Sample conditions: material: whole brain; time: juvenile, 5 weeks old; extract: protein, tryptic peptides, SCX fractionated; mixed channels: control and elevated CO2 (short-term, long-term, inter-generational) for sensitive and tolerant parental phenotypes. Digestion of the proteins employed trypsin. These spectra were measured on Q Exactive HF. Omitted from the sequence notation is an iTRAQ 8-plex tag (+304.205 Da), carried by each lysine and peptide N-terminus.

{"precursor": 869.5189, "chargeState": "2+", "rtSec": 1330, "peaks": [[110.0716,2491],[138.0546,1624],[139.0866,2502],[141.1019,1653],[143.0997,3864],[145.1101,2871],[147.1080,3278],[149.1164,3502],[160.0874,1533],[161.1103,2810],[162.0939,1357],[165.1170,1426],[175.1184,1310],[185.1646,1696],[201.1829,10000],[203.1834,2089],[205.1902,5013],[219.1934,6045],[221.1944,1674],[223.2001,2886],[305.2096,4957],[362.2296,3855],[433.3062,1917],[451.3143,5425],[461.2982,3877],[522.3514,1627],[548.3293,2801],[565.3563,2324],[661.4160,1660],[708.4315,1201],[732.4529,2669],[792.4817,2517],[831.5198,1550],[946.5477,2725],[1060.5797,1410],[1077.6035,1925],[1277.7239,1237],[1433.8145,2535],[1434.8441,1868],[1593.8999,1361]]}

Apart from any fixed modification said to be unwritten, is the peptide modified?
No, there is none to report.

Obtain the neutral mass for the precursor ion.
In daltons, 1737.023, from (m/z − 1.00728) × 2.

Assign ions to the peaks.
451.3143,y1 +K
565.3563,y2 +N
792.4817,y4 +NI
1077.6035,y7 +AVD
1277.7239,y9 +SI
362.2296,b1 +G
461.2982,b2 +V
548.3293,b3 +S
661.4160,b4 +I
732.4529,b5 +A
831.5198,b6 +V
946.5477,b7 +D
1060.5797,b8 +N
433.3062,a2
305.2096,intact tag

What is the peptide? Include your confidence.
GVSIAVDNINK
Est. probability: 99%